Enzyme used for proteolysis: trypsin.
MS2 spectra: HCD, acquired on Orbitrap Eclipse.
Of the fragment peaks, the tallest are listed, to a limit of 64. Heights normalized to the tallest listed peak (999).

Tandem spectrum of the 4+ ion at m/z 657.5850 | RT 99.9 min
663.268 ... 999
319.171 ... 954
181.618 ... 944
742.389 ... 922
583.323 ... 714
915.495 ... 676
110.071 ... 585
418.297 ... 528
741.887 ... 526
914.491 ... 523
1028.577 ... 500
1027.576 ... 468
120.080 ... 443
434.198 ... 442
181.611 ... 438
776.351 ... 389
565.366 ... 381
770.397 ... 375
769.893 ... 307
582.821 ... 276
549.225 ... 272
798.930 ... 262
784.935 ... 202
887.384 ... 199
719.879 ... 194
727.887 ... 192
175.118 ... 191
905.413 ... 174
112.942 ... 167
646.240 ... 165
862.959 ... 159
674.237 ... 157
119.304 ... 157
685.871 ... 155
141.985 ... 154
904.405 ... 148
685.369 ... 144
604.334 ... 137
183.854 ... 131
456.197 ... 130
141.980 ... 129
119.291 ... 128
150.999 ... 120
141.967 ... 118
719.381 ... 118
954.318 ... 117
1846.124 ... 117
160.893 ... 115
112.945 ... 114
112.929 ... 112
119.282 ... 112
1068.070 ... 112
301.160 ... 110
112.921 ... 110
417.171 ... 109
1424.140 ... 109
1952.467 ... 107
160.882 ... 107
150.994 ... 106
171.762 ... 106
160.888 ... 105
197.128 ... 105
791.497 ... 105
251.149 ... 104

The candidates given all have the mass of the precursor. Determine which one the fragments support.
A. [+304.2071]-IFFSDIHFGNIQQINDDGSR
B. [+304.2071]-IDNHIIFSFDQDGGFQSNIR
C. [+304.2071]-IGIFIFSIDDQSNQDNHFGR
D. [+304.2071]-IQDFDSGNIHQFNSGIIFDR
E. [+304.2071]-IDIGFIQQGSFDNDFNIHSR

Option A, [+304.2071]-IFFSDIHFGNIQQINDDGSR. Match counts for b and y ions: 13 for A, 2 for B, 2 for C, 2 for D and 2 for E.

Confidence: 0.99
Peak identities: 663.268 [y6]; 319.171 [y3]; 742.389 [b10^2+ M+1]; 110.071 [immonium H]; 418.297 [b1]; 741.887 [b10^2+]; 914.491 [b5]; 1028.577 [b6 M+1]; 1027.576 [b6]; 120.080 [immonium F]; 434.198 [y4]; 776.351 [y7]; 565.366 [b2]; 582.821 [b7^2+]; 549.225 [y5]; 887.384 [y8-NH3]; 175.118 [y1]; 646.240 [y6-NH3]; 904.405 [y8]; 456.197 [internal HFGN]; 301.160 [y3-H2O]; 417.171 [y4-NH3]; 251.149 [internal IH]